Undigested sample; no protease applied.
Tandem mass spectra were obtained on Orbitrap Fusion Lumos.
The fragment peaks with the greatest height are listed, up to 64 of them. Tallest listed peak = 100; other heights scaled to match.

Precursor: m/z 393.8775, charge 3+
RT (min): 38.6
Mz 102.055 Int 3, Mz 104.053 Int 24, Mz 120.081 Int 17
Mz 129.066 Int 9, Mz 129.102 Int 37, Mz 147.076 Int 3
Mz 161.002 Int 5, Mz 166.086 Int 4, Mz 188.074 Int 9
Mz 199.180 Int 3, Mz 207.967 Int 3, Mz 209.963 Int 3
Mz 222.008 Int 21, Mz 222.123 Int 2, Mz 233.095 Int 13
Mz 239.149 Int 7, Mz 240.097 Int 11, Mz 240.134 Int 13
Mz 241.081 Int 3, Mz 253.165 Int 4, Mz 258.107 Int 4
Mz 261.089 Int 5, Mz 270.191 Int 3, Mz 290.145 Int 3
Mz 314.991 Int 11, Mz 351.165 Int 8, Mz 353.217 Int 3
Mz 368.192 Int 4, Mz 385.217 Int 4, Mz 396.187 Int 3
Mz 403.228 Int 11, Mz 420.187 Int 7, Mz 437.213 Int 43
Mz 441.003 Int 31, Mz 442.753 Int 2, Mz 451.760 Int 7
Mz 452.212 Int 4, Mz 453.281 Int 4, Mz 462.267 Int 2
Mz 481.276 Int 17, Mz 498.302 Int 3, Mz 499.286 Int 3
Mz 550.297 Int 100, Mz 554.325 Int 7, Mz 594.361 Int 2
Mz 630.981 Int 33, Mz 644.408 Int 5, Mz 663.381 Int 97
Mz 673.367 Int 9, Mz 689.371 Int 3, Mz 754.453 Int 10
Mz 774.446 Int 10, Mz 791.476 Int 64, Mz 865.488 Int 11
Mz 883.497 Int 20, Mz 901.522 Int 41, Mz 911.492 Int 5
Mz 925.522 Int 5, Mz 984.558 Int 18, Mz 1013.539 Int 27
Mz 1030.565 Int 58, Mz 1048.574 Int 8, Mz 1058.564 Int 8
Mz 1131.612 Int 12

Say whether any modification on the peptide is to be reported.
No, there is none to report.

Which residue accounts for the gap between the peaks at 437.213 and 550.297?
The gap amounts to 113.084; the matching residue is leucine or isoleucine (L/I) at residue mass 113.084.

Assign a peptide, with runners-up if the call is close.
- MEQKLIRDF | 99%

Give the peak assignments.
166.086 y1, 437.213 y3, 550.297 y4, 663.381 y5, 791.476 y6, 1048.574 y8, 261.089 b2, 420.187 y3-NH3, 774.446 y6-NH3, 901.522 y7-H2O, 451.760 y7-NH3^2, 1030.565 y8-H2O, 233.095 a2, 240.097 internal EQ-H2O, 258.107 internal EQ, 270.191 internal IR, 385.217 internal IRD, 498.302 internal LIRD, 499.286 internal EQKL, 102.055 immonium E, 104.053 immonium M, 120.081 immonium F

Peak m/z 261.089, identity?
It is b2 at m/z 261.089: the first 2 residues (ME), charge 1+.

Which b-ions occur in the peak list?
b2.

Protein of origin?
Cytoplasmic dynein 1 light intermediate chain 1 (DYNC1LI1, Q9Y6G9), residues 186 to 194.

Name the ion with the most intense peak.
That's y4 at m/z 550.297, in other words the last 4 residues (IRDF), charge 1+.